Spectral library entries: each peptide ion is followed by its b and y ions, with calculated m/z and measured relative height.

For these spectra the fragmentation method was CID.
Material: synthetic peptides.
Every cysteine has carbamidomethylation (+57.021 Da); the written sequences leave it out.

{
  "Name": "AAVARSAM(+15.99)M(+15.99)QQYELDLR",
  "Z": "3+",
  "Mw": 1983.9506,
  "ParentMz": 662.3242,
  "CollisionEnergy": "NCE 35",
  "MZ": [202.119,242.150,288.203,313.187,314.182,387.700,403.230,404.714,461.218,468.743,469.288,516.314,525.247,532.772,556.320,589.276,606.290,627.357,645.357,670.808,679.808,715.326,735.329,758.842,774.393,791.871,808.420,836.893,849.385,872.411,905.927,921.945,936.479,957.464,1049.487,1064.537,1177.545,1211.573,1340.609],
  "I": [0.1,3.1,20.9,1.8,0.1,2.3,11.0,6.0,6.6,1.5,16.4,17.8,13.8,1.3,2.8,100.0,4.3,7.5,36.2,15.1,5.6,2.3,25.8,5.0,9.8,15.8,67.4,3.1,21.9,16.3,6.4,16.0,11.9,1.4,3.7,1.8,2.8,0.5,0.1],
  "ion": ["y3++","b3+","y2+","b4+","b7++","b8++","y3+","y6++","b9++","y7++","b5+","y4+","b10++","y8++","b6+","b11++","y9++","b7+","y5+","b12++","y10++","y11++","b13++","y12++","b8+","b14++","y6+","y13++","b15++","y14++","b16++","y15++","y7+","y16++","b10+","y8+","b11+","y9+","b12+"]
}

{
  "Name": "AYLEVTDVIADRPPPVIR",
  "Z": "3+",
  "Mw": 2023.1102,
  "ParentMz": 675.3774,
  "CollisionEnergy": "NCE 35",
  "MZ": [194.139,235.108,288.203,291.192,348.192,387.271,417.769,475.283,477.234,484.324,510.801,567.343,576.303,581.377,616.877,678.430,722.378,724.915,774.449,792.377,819.430,834.531,838.970,868.965,891.446,895.512,925.507,949.558,1004.530,1020.595,1075.567,1133.679,1190.594,1232.747,1346.695,1347.774],
  "I": [0.2,10.8,0.7,0.4,8.5,1.9,4.7,4.9,12.7,1.8,28.1,27.9,13.5,47.9,7.0,0.7,7.4,35.4,51.2,3.1,6.1,1.3,81.0,1.1,5.1,100.0,1.4,2.1,3.5,0.7,1.4,0.5,0.7,0.4,0.5,0.5],
  "ion": ["y3++","b2+","y2+","y5++","b3+","y3+","y7++","y8++","b4+","y4+","y9++","y10++","b5+","y5+","y11++","y6+","b13++","y13++","y14++","b7+","b15++","y7+","y15++","b16++","b8+","y16++","b17++","y8+","b9+","y9+","b10+","y10+","b11+","y11+","b12+","y12+"]
}

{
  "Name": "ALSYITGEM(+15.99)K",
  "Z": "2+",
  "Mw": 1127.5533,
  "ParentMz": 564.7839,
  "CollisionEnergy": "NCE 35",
  "MZ": [185.128,272.160,291.134,294.148,347.676,423.191,429.207,435.224,472.723,480.212,529.265,548.308,581.260,649.356,694.344,706.377,835.420,857.407,944.439,982.455,1057.523],
  "I": [13.5,10.2,0.2,5.2,1.0,7.4,2.2,14.0,57.0,56.0,8.9,34.0,77.0,24.8,57.2,20.7,3.9,28.7,100.0,5.8,0.4],
  "ion": ["b2+","b3+","y5++","y2+","y6++","y3+","y7++","b4+","y8++","y4+","y9++","b5+","y5+","b6+","y6+","b7+","b8+","y7+","y8+","b9+","y9+"]
}

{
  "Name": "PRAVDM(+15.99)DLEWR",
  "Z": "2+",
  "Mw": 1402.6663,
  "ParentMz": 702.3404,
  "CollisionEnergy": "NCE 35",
  "MZ": [254.161,270.150,325.198,361.198,401.182,424.267,433.197,490.241,522.245,539.294,540.245,575.763,603.325,615.285,653.814,686.329,718.352,801.356,865.387,914.440,980.414,1043.483,1079.483,1150.520,1229.562],
  "I": [4.8,0.9,1.3,73.2,1.9,4.2,1.7,10.0,3.9,100.0,15.1,1.7,59.3,3.4,5.2,6.5,2.4,74.3,67.3,3.5,12.2,62.0,1.3,9.3,19.4],
  "ion": ["b2+","b5++","b3+","y2+","b7++","b4+","y6++","y3+","b9++","b5+","y8++","y9++","y4+","b10++","y10++","b6+","y5+","b7+","y6+","b8+","y7+","b9+","y8+","y9+","b10+"]
}

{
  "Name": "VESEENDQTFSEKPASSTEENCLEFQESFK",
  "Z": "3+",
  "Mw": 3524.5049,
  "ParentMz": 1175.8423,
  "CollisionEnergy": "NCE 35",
  "MZ": [381.213,445.193,457.716,510.256,514.258,574.235,594.274,638.314,651.295,688.278,762.328,780.338,785.383,803.305,810.855,830.862,846.373,874.378,889.889,914.425,917.894,931.364,933.405,983.929,1027.510,1032.412,1130.507,1179.480,1187.540,1250.009,1266.512,1301.583,1306.551,1362.111,1395.555,1430.626,1523.650,1559.668,1620.702,1660.716,1691.740,1747.748,1778.771,1834.780,1966.851],
  "I": [10.0,1.0,1.1,13.7,4.9,3.1,2.8,14.5,4.2,5.9,1.3,3.4,100.0,27.0,1.5,3.9,2.9,1.5,0.6,66.4,17.8,8.0,4.4,6.0,47.0,15.9,24.1,1.5,24.3,10.2,2.9,41.8,6.9,40.3,22.2,33.1,31.3,21.8,1.1,7.5,6.3,7.0,3.0,8.8,2.7],
  "ion": ["y3+","b4+","y7++","y4+","y8++","b5+","y9++","y5+","y10++","b6+","b13++","y12++","y6+","b7+","b14++","y13++","b15++","y14++","b16++","y7+","y15++","b8+","b17++","b18++","y8+","b9+","y19++","b10+","y9+","b22++","b11+","y10+","b23++","y23++","b12+","y11+","b13+","y12+","b14+","y13+","b15+","y14+","b16+","y15+","b18+"]
}

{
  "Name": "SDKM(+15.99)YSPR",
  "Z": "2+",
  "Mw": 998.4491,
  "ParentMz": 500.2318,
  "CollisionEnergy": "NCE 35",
  "MZ": [175.119,203.066,272.172,321.134,331.161,359.204,399.202,413.176,456.716,478.197,522.267,641.260,669.302,728.292,797.397,825.345,912.424],
  "I": [13.4,1.4,9.9,0.8,14.3,24.4,100.0,7.0,22.4,57.6,35.5,12.7,48.9,4.8,5.0,12.9,0.1],
  "ion": ["y1+","b2+","y2+","b5++","b3+","y3+","y6++","b7++","y7++","b4+","y4+","b5+","y5+","b6+","y6+","b7+","y7+"]
}

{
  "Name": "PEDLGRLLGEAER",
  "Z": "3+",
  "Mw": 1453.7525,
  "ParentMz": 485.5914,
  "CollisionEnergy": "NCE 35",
  "MZ": [175.119,188.103,227.103,252.624,281.135,304.162,334.672,337.677,342.130,375.199,391.214,394.219,447.756,455.214,472.270,500.780,504.241,512.235,540.788,557.322,561.263,576.306,614.836,640.828,668.336,674.347,679.357,781.420,787.431,894.504,943.532,951.526,1000.553,1080.568,1151.605],
  "I": [2.4,0.1,7.7,0.1,0.2,0.4,3.3,0.4,6.6,3.7,3.3,0.2,6.0,2.2,1.4,9.5,1.0,0.2,1.6,18.1,9.9,1.2,100.0,2.6,1.6,1.8,54.1,1.3,1.4,0.6,0.1,0.1,0.1,0.1,0.1],
  "ion": ["y1+","y3++","b2+","y4++","y5++","y2+","b6++","y6++","b3+","y3+","b7++","y7++","b8++","b4+","y8++","y9++","y4+","b5+","b10++","y10++","y5+","b11++","y11++","b12++","b6+","y6+","y12++","b7+","y7+","b8+","y8+","b9+","y9+","b10+","b11+"]
}

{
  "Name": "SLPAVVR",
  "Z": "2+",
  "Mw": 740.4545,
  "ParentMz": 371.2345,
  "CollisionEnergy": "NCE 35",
  "MZ": [175.119,201.123,222.650,271.176,274.187,298.176,327.719,444.293,468.282,541.346,567.350],
  "I": [2.0,13.3,0.1,100.0,0.3,0.3,0.2,0.6,0.5,38.8,0.1],
  "ion": ["y1+","b2+","y4++","y5++","y2+","b3+","y6++","y4+","b5+","y5+","b6+"]
}

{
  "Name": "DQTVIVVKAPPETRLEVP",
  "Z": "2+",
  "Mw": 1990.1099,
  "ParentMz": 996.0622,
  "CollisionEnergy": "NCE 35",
  "MZ": [344.182,345.140,444.209,519.285,526.311,557.293,613.367,639.359,656.361,668.385,714.414,755.430,767.933,774.461,823.996,824.475,843.457,883.525,888.996,938.531,938.549,940.510,954.562,1037.563,1051.615,1108.600,1236.695,1277.710,1335.763,1378.758,1434.832,1534.859,1547.916,1646.984,1647.943,1776.985],
  "I": [0.1,1.2,3.7,0.4,1.0,6.8,0.6,4.6,12.2,0.9,8.3,9.8,1.7,2.3,5.4,2.1,1.6,3.3,18.5,47.9,47.9,4.4,58.3,100.0,0.8,48.5,24.4,3.5,17.1,0.3,9.7,0.6,4.0,0.1,0.8,0.2],
  "ion": ["y3+","b3+","b4+","y9++","b10++","b5+","y5+","b12++","b6+","y12++","y6+","b7+","b14++","y14++","y15++","b15++","y7+","b8+","b16++","b17++","y17++","y8+","b9+","y9+","b10+","y10+","y11+","b12+","y12+","b13+","y13+","b14+","y14+","y15+","b15+","b16+"]
}